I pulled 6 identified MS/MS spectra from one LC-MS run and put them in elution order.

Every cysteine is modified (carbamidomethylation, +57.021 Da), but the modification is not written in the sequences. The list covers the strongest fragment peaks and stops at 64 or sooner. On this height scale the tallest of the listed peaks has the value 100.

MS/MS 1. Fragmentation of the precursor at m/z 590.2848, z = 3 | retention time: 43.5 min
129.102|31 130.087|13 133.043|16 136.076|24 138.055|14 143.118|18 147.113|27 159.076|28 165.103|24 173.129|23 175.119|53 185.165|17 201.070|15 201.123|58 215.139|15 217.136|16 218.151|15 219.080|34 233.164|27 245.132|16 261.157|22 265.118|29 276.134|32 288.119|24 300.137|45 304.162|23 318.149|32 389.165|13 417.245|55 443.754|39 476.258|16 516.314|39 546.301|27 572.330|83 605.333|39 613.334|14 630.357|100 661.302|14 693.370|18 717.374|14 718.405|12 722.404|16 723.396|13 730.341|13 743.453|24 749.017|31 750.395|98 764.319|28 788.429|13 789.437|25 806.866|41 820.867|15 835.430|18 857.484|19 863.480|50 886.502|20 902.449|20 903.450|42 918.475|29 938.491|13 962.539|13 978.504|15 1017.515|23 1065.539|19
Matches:
#1 TGETSFQCNLNVIER at M+1 (confidence 0.99)
Cleavages seen: 10 of 14
Assignments: 630.357 y(5), 417.245 y(3), 175.119 y(1), 516.314 y(4), 159.076 b(2), 288.119 b(3), 1017.515 y(8), 304.162 y(2), 857.484 y(7), 133.043 Imm-C(cam), 613.334 y(5)-NH3, 389.165 b(4)

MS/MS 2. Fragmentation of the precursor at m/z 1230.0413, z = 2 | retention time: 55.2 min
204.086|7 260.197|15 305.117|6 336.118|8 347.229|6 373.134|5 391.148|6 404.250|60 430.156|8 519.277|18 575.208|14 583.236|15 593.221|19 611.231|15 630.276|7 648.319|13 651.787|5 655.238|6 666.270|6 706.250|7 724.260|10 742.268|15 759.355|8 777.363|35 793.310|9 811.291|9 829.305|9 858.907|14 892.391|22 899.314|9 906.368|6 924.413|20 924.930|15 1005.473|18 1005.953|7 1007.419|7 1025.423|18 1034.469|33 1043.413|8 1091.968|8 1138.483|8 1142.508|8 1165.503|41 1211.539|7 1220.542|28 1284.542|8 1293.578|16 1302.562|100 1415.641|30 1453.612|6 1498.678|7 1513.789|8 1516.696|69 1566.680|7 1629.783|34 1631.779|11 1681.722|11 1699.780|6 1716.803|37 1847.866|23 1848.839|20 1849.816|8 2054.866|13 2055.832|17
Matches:
#1 SSTDGYMSITIHCLDEEDGSLK at M+1 (confidence 0.99)
Cleavages seen: 18 of 21
Assignments: 1302.562 y(11), 1516.696 y(13), 404.250 y(4), 1165.503 y(10), 1716.803 y(15), 777.363 y(7), 1629.783 y(14), 1034.469 y(18)++, 1415.641 y(12), 1220.542 precursor-H2O++, 1847.866 y(16), 892.391 y(8), 593.221 b(6)-H2O, 519.277 y(5), 1025.423 b(10)-H2O, 1005.473 y(9), 1293.578 b(12), 611.231 b(6), 260.197 y(2), 583.236 a(6), 742.268 b(7), 858.907 y(15)++, 648.319 y(6), 1681.722 b(15), 724.260 b(7)-H2O, 829.305 b(8), 811.291 b(8)-H2O, 759.355 y(7)-H2O, 1142.508 y(20)++, 1284.542 y(11)-H2O, 336.118 DGY internal, 430.156 b(5)-H2O, 1498.678 y(13)-H2O, 1005.953 y(17)++, 1566.680 b(14), 1453.612 b(13), 391.148 b(4), 347.229 y(3), 1699.780 y(15)-NH3, 373.134 b(4)-H2O, 651.787 y(11)++

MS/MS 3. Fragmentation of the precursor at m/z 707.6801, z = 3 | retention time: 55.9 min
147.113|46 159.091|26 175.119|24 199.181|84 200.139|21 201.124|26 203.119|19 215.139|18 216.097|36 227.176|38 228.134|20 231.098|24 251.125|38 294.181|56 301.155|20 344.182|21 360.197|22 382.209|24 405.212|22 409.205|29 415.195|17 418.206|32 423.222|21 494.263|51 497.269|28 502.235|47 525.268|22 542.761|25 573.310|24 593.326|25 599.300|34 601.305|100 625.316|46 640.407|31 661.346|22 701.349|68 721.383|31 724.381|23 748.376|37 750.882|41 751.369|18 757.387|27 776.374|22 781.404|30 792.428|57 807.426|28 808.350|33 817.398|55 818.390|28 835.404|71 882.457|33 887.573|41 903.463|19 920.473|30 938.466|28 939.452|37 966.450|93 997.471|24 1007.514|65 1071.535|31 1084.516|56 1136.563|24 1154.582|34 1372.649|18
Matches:
#1 RSGSNVFSMFSQAQVAEFK at M+1 (confidence 0.99)
Cleavages seen: 14 of 18
Assignments: 601.305 b(6), 966.450 b(9), 835.404 b(8), 701.349 precursor-H2O+++, 1007.514 y(9), 792.428 y(7), 294.181 y(2), 817.398 b(8)-H2O, 494.263 y(4), 502.235 b(5), 147.113 y(1), 748.376 b(7), 216.097 SQ internal, 1154.582 y(10), 418.206 b(8)++, 721.383 y(6), 920.473 y(8), 409.205 b(8)-H2O++, 818.390 b(8)-NH3, 593.326 y(5), 573.310 a(6), 1136.563 y(10)-H2O, 405.212 y(3)-H2O, 423.222 y(3), 200.139 QV-CO internal, 301.155 b(6)++, 228.134 QV internal, 903.463 y(8)-NH3, 751.369 y(13)-H2O++, 1372.649 y(12), 415.195 SQAQ internal

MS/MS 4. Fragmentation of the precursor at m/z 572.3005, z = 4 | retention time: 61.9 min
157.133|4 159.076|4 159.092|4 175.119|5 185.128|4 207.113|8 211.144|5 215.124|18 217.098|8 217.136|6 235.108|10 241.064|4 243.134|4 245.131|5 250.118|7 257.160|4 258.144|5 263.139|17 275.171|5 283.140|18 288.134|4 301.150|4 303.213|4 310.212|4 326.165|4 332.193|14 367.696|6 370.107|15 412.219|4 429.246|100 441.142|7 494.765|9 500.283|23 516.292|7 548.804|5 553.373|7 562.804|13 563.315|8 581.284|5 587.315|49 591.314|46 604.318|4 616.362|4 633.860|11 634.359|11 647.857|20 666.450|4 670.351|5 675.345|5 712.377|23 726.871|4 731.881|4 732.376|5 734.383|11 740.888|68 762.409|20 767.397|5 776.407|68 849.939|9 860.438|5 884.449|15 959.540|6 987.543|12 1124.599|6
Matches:
#1 WRFPSLSLHGIEGAFSAPGQK at M+1 (confidence 0.99)
Cleavages seen: 13 of 20
Assignments: 429.246 y(4), 740.888 b(13)++, 776.407 b(14)++, 587.315 b(4), 591.314 b(10)++, 500.283 y(5), 712.377 b(12)++, 647.857 b(11)++, 215.124 y(4)++, 283.140 PGQ internal, 884.449 b(16)-H2O++, 332.193 y(3), 562.804 b(9)++, 987.543 b(8), 734.383 y(7), 235.108 FS internal, 849.939 b(15)++, 217.098 FS-H2O internal, 207.113 FS-CO internal, 367.696 y(7)++, 959.540 a(8), 1124.599 b(9), 258.144 y(2)-NH3, 245.131 FP internal, 767.397 b(14)-H2O++, 275.171 y(2), 732.376 b(13)-NH3++, 412.219 y(4)-NH3, 326.165 b(2)-NH3, 159.076 SA internal, 257.160 y(2)-H2O, 243.134 IE internal, 159.092 Imm-W, 731.881 b(13)-H2O++

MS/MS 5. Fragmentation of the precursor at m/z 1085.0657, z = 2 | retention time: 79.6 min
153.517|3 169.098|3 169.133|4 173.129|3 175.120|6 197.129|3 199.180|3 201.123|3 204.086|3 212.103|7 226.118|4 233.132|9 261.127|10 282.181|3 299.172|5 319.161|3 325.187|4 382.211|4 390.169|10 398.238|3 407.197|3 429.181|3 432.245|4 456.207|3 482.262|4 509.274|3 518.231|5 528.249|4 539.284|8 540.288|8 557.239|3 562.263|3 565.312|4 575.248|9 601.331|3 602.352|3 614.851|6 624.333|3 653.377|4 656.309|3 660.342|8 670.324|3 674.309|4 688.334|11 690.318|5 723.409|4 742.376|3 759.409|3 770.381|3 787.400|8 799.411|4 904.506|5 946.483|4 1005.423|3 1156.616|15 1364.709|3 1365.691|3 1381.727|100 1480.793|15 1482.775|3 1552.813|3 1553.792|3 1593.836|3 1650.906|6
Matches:
#1 M[+15.9949]IEQGLVPQPIFSFYLNR at M+1 (confidence 0.99)
Cleavages seen: 11 of 17
Assignments: 1381.727 y(11), 1480.793 y(12), 1156.616 y(9), 688.334 b(6), 390.169 b(3), 261.127 b(2), 233.132 a(2), 575.248 b(5), 787.400 b(7), 660.342 a(6), 1650.906 y(14), 175.120 y(1), 518.231 b(4), 299.172 QGL internal, 799.411 y(6), 723.409 b(7)-CH4SO, 325.187 VPQ internal, 946.483 y(7), 226.118 PQ internal, 565.312 y(4), 759.409 a(7), 1364.709 y(11)-NH3, 770.381 b(7)-NH3, 557.239 b(5)-H2O, 624.333 b(6)-CH4SO, 197.129 b(2)-CH4SO, 670.324 b(6)-H2O, 398.238 QGLV internal

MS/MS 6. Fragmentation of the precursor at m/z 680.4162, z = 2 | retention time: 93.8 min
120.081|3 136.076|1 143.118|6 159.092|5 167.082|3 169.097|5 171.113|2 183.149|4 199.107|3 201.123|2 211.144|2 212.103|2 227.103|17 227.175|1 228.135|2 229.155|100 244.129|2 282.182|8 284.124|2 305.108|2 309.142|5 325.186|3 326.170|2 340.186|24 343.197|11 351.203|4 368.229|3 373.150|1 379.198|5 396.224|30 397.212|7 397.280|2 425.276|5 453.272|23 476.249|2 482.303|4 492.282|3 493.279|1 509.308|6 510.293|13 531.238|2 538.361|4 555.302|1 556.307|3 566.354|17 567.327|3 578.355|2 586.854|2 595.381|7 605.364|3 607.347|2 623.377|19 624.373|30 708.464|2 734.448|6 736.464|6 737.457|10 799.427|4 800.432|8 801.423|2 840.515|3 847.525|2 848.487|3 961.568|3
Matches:
#1 GIPELLIPALNPL (confidence 0.99)
Precursor error: +0.4 ppm | Cleavages seen: 7 of 12
Assignments: 229.155 y(2), 396.224 PALN internal, 624.373 y(6), 340.186 IPE internal, 453.272 IPEL internal, 623.377 b(6), 566.354 PELLI internal, 227.103 PE internal, 510.293 b(5), 343.197 y(3), 737.457 y(7), 282.182 IPA internal, 595.381 a(6), 397.212 b(4), 143.118 a(2), 736.464 b(7), 169.097 PA internal, 379.198 b(4)-H2O, 492.282 b(5)-H2O, 325.186 y(3)-H2O, 199.107 PE-CO internal, 605.364 b(6)-H2O, 708.464 a(7), 171.113 b(2), 211.144 y(2)-H2O, 607.347 y(6)-NH3, 326.170 y(3)-NH3, 228.135 LN internal, 212.103 NP internal, 493.279 PALNP internal, 227.175 LL internal

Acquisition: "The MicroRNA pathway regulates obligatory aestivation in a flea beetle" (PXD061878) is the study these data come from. Biological source: Psylliodes chrysocephalus. Recorded for this sample: material: whole body, adult females (pool of 4). Proteins were digested with trypsin. Which instrument and fragmentation? Q Exactive and HCD.